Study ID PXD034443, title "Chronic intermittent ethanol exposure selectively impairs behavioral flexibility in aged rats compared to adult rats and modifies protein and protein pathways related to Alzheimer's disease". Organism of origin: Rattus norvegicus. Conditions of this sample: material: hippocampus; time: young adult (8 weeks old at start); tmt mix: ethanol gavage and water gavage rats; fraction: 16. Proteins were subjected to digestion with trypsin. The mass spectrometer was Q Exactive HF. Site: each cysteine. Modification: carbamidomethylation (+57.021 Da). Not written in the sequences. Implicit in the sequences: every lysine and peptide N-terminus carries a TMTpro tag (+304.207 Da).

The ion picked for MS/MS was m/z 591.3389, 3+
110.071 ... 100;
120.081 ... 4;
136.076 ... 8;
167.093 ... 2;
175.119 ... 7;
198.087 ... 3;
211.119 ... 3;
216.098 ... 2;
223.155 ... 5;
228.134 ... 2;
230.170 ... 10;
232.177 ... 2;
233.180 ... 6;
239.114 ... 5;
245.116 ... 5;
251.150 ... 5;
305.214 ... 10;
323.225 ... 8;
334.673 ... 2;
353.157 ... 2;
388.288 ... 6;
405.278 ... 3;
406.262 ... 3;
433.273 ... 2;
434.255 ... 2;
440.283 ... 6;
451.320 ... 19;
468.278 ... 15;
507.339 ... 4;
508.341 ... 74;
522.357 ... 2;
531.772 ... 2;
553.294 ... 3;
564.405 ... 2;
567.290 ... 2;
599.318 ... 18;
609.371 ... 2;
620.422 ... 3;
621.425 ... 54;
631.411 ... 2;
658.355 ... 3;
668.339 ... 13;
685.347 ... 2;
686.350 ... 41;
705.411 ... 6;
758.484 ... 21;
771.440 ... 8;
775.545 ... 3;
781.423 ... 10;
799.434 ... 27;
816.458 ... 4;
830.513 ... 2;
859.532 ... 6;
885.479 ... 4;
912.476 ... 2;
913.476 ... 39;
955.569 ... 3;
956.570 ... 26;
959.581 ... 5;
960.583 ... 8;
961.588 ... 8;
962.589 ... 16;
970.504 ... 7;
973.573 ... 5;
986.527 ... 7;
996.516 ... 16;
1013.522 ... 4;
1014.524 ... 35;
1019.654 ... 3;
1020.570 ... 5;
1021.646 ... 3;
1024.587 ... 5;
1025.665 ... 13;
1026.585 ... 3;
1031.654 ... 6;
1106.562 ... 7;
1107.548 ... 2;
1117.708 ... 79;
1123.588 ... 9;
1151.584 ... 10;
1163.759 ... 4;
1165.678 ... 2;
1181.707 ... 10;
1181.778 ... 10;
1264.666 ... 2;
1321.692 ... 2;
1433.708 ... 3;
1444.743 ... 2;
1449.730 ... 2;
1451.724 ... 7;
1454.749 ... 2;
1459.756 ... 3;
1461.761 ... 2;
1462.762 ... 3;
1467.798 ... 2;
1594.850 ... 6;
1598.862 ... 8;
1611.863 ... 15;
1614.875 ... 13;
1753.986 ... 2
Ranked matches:
  YMSINTHLGK [99%]
Modified residues: only the fixed ones
Elemental formula: C67[13C]14H132N16[15N]4O21S
Theoretical neutral mass: 1770.9948 Da
Precursor mass error: +0.1 ppm
Explained intensity: 60%
Backbone bonds with an ion: 9 of 9
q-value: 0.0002
Observed mass: 1770.995 Da
Order not shown by the fragments: none
Peaks accounted for: Imm-H (110.071), y2 (508.341), y3 (621.425), b3 (686.350), b5 (913.476), b6 (1014.524), b4 (799.434), y4 (758.484), y1 (451.320), b2 (599.318), b6-H2O (996.516), b1 (468.278), b3-H2O (668.339), b4-H2O (781.423), intact tag (305.214), b7 (1151.584), a7 (1123.588), Imm-Y (136.076), a4 (771.440), a6 (986.527), y5 (859.532), a1 (440.283), int TH (239.114), int HL (251.150), int HL-CO (223.155), y6 (973.573), a5 (885.479), int TH-CO (211.119), a3 (658.355), y6-H2O (955.569), int NT-H2O (198.087), int NT (216.098), b8 (1264.666), b7-H2O(2+) (567.290), int NTH (353.157), int IN (228.134), b9 (1321.692)